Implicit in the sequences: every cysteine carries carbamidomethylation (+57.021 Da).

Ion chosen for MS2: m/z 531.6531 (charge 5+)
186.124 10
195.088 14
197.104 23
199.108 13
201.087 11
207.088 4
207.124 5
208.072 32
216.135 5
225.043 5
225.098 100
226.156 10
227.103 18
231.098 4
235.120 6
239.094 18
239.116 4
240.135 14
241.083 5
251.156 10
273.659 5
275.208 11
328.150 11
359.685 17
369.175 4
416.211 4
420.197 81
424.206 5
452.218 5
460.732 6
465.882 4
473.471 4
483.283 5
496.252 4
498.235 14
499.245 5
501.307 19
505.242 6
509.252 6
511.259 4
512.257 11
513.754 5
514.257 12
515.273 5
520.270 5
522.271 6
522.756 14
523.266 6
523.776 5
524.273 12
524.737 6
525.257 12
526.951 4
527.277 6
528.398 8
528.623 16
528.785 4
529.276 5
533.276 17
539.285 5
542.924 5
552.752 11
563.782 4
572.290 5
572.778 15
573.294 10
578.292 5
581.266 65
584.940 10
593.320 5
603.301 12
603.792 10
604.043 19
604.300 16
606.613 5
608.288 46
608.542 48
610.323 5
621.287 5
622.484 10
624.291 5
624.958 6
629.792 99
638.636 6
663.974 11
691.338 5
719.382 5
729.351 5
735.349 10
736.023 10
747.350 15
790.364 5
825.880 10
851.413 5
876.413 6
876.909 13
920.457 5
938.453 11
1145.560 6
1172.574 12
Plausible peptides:
- SHPETLTHTASPHPGGAEEGDRSGAR, 99%
PTMs: none | Precursor mass error: +2.3 ppm | Cleavages seen: 14 of 25 | Organism: Homo sapiens | Residues whose order the peaks leave open: S1-H2, P3-E4, T5-L6, T7-H8, G16-E18, G20-D21, R22-R26
Fragment matches: 197.104 (a2+) | 199.108 (internal PE-CO) | 201.087 (internal AE) | 207.088 (b2-H2O+) | 207.124 (internal HP-CO) | 225.098 (b2+) | 227.103 (internal PE) | 231.098 (internal ET) | 235.120 (internal HP) | 239.116 (internal TH) | 273.659 (y5++) | 328.150 (internal PET) | 359.685 (y7++) | 420.197 (y13+++) | 424.206 (y8++) | 452.218 (b8++) | 465.882 (y14+++) | 498.235 (y15+++) | 529.276 (y5-NH3+) | 552.752 (y11++) | 572.778 (b11-H2O++) | 581.266 (y12++) | 629.792 (y13++) | 663.974 (y20+++) | 735.349 (y22+++) | 747.350 (b14++) | 790.364 (y16++) | 825.880 (y17++) | 876.413 (y18++) | 876.909 (y18++ isotope)

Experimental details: Organisms in this study: Homo sapiens and Mus musculus. PSD fractionation (sucrose/Triton/deoxycholate) or antibody immunoprecipitation from cortex lysate; SDS-PAGE, gel slices trypsin-digested, peptides extracted, stage-tip desalting; nanoLC (EASY-nLC1200) on Q Exactive Plus Orbitrap. Experimental condition: strain: hiPSC-derived induced neurons; material: induced neurons; time: 3 weeks; extract: postsynaptic density fraction. Protease: trypsin. Peptide fragmentation: HCD.